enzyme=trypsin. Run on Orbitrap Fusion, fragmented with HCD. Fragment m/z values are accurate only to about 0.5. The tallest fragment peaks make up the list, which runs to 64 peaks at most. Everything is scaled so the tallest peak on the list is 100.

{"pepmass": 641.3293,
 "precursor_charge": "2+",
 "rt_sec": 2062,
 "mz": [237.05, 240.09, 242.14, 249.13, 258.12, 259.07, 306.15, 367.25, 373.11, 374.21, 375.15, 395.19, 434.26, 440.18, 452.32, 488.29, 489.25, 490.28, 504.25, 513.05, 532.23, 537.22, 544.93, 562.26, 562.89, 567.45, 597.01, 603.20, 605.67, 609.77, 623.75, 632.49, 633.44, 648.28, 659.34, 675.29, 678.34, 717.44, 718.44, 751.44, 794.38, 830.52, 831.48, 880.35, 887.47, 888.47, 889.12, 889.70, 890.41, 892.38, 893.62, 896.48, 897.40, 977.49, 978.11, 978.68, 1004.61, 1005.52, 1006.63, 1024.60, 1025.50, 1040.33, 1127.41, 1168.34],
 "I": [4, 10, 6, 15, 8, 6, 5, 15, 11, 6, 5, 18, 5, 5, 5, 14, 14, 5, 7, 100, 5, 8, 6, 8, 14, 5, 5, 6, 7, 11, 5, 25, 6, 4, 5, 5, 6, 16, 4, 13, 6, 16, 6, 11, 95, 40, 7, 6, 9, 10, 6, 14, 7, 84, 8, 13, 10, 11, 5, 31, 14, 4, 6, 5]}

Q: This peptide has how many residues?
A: It has 12 residues.

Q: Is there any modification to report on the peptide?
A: No, none to report.

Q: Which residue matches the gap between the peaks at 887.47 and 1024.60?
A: The separation is 137.13, consistent with histidine (H) at residue mass 137.06.

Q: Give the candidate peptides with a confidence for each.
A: ASVHGLNDIAER
ID confidence: very strong

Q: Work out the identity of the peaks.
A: 513.05 y9 2+; 887.47 y8; 888.47 y8 M+1; 1024.60 y9; 632.49 prec-H2O 2+; 395.19 b4; 717.44 y6; 830.52 y7; 367.25 a4; 488.29 y4; 1025.50 y9 M+1; 240.09 b3-H2O; 890.41 b9-NH3; 562.26 y10 2+; 258.12 b3; 603.20 y5; 794.38 b8; 831.48 y7 M+1; 452.32 b5; 434.26 b5-H2O; 718.44 y6 M+1

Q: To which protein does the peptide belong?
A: Coatomer subunit alpha-1 (At1g62020, Q94A40), residues 764 to 775; it is shared, with other genes numbering 2.

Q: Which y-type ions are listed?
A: y4, y5, y6, y7, y8, y9 and y10.

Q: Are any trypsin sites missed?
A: Count: 0.